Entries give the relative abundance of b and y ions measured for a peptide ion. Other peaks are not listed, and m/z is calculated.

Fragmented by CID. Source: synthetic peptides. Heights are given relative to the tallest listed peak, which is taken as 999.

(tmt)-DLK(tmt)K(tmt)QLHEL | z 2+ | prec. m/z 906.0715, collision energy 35
	733.977 | 999 "y8(2+)"
	776.003 | 827 "b7(2+)"
	840.524 | 643 "b8(2+)"
	707.473 | 230 "b6(2+)"
	650.931 | 138 "b5(2+)"
	677.435 | 103 "y7(2+)"
	1413.940 | 80 "b6"
	345.197 | 69 "b1"
	996.604 | 69 "y6"
	1466.946 | 69 "y8"
	815.539 | 57 "b3"
	398.203 | 46 "y3"
	1300.856 | 46 "b5"
	586.902 | 34 "b4(2+)"
	1172.797 | 34 "b4"
	1353.862 | 34 "y7"
	639.346 | 23 "y5"
	458.281 | 11 "b2"
	511.287 | 11 "y4"

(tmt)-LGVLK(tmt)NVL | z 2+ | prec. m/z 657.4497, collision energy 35
	591.902 | 999 "b7(2+)"
	542.368 | 739 "b6(2+)"
	971.645 | 509 "y7"
	815.555 | 310 "y5"
	485.347 | 280 "b5(2+)"
	499.344 | 240 "b3"
	343.254 | 180 "b1"
	702.471 | 180 "y4"
	612.428 | 150 "b4"
	400.276 | 130 "b2"
	486.326 | 110 "y7(2+)"
	914.624 | 80 "y6"
	231.170 | 20 "y2"
	969.686 | 20 "b5"
	1083.729 | 10 "b6"

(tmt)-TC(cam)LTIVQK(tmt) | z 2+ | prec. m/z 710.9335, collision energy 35
	603.403 | 999 "y3"
	818.464 | 889 "b5"
	504.334 | 779 "y2"
	817.534 | 709 "y5"
	917.533 | 699 "b6"
	604.333 | 629 "b3"
	376.276 | 480 "y1"
	1090.649 | 480 "y7"
	1045.591 | 360 "b7"
	491.249 | 350 "b2"
	716.487 | 290 "y4"
	930.619 | 270 "y6"
	331.218 | 220 "b1"
	705.380 | 150 "b4"

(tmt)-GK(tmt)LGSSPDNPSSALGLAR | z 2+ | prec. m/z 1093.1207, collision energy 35
	985.543 | 999 "y10"
	1200.699 | 830 "b8"
	871.500 | 154 "y9"
	970.546 | 154 "b16(2+)"
	1428.708 | 154 "y15"
	988.619 | 138 "b6"
	1314.742 | 138 "b9"
	1197.622 | 123 "y12"
	644.450 | 108 "b2"
	901.587 | 92 "b5"
	1284.654 | 92 "y13"
	814.555 | 77 "b4"
	914.004 | 77 "b15(2+)"
	1541.792 | 61 "y16"
	687.415 | 46 "y7"
	757.534 | 46 "b3"
	828.951 | 46 "b13(2+)"
	885.494 | 46 "b14(2+)"
	950.029 | 46 "y17(2+)"
	529.346 | 31 "y5"
	657.875 | 31 "b9(2+)"
	774.447 | 31 "y8"
	793.433 | 31 "b12(2+)"
	1006.065 | 31 "b17(2+)"
	1085.672 | 31 "b7"
	1371.686 | 31 "y14"
	1411.795 | 31 "b10"
	1498.827 | 31 "b11"
	1656.896 | 31 "b13"
	359.240 | 15 "y3"
	600.383 | 15 "y6"
	686.347 | 15 "y14(2+)"
	714.857 | 15 "y15(2+)"
	749.917 | 15 "b11(2+)"

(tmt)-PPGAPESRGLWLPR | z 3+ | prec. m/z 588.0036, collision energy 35
	492.791 | 999 "y8(2+)"
	778.430 | 300 "b6"
	552.334 | 180 "b4"
	571.335 | 170 "y4"
	689.377 | 150 "b11(2+)"
	718.394 | 120 "y13(2+)"
	745.919 | 110 "b12(2+)"
	741.441 | 80 "y6"
	511.285 | 70 "b8(2+)"
	794.446 | 50 "b13(2+)"
	272.172 | 30 "y2"
	557.312 | 30 "y9(2+)"
	385.256 | 20 "y3"
	481.297 | 20 "b3"
	539.796 | 20 "b9(2+)"
	596.338 | 20 "b10(2+)"
	605.838 | 20 "y10(2+)"
	649.387 | 20 "b5"
	669.867 | 20 "y12(2+)"
	175.119 | 10 "y1"
	684.419 | 10 "y5"
	865.462 | 10 "b7"

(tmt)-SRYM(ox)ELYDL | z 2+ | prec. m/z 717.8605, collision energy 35
	652.319 | 999 "y5"
	594.800 | 140 "b7(2+)"
	456.726 | 50 "b5(2+)"
	513.268 | 50 "b6(2+)"
	410.192 | 20 "y3"
	1025.529 | 20 "b6"
	473.303 | 10 "b2"
	1188.592 | 10 "b7"

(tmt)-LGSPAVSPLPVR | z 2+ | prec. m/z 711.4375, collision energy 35
	935.567 | 999 "y9"
	1079.621 | 769 "y11"
	487.308 | 529 "b3"
	1051.635 | 480 "b9"
	754.466 | 390 "b6"
	841.498 | 370 "b7"
	668.409 | 290 "y6"
	343.254 | 250 "b1"
	400.276 | 220 "b2"
	655.398 | 200 "b5"
	1022.599 | 190 "y10"
	581.377 | 160 "y5"
	1247.756 | 150 "b11"
	371.240 | 100 "y3"
	767.477 | 100 "y7"
	838.515 | 50 "y8"
	938.551 | 20 "b8"
	274.187 | 10 "y2"
	1148.688 | 10 "b10"

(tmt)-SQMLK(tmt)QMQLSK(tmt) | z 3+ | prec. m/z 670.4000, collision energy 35
	717.404 | 999 "b8(2+)"
	587.855 | 490 "b6(2+)"
	653.375 | 490 "b7(2+)"
	576.392 | 470 "y3"
	463.308 | 450 "y2"
	773.946 | 450 "b9(2+)"
	704.450 | 333 "y4"
	523.825 | 274 "b5(2+)"
	817.462 | 255 "b10(2+)"
	835.491 | 255 "y5"
	846.999 | 235 "y10(2+)"
	376.276 | 157 "y1"
	963.549 | 157 "y6"
	445.261 | 137 "b2"
	660.907 | 137 "y7(2+)"
	782.970 | 137 "y9(2+)"
	689.385 | 118 "b4"
	317.202 | 78 "b1"
	1046.643 | 39 "b5"
	1174.702 | 20 "b6"

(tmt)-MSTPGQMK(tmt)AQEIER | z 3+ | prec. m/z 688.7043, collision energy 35
	945.497 | 999 "b13(2+)"
	824.434 | 758 "b11(2+)"
	758.411 | 620 "y11(2+)"
	674.347 | 586 "y5"
	852.451 | 482 "y13(2+)"
	660.364 | 448 "b8(2+)"
	759.912 | 344 "b10(2+)"
	549.290 | 276 "b3"
	880.976 | 276 "b12(2+)"
	417.246 | 172 "y3"
	745.384 | 172 "y6"
	361.211 | 138 "b1"
	448.243 | 138 "b2"
	617.345 | 138 "y8(2+)"
	646.343 | 138 "b4"
	808.935 | 138 "y12(2+)"
	831.423 | 138 "b6"
	551.825 | 69 "y7(2+)"
	695.883 | 69 "b9(2+)"
	703.365 | 69 "b5"
	709.885 | 69 "y10(2+)"
	546.288 | 34 "y4"
	962.464 | 34 "b7"

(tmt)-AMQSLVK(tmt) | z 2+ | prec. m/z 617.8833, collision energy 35
	376.276 | 999 "y1"
	675.460 | 829 "y4"
	859.491 | 749 "b6"
	934.559 | 699 "y6"
	560.306 | 679 "b3"
	760.422 | 669 "b5"
	475.344 | 649 "y2"
	301.207 | 579 "b1"
	432.248 | 529 "b2"
	803.519 | 470 "y5"
	647.338 | 410 "b4"
	588.428 | 390 "y3"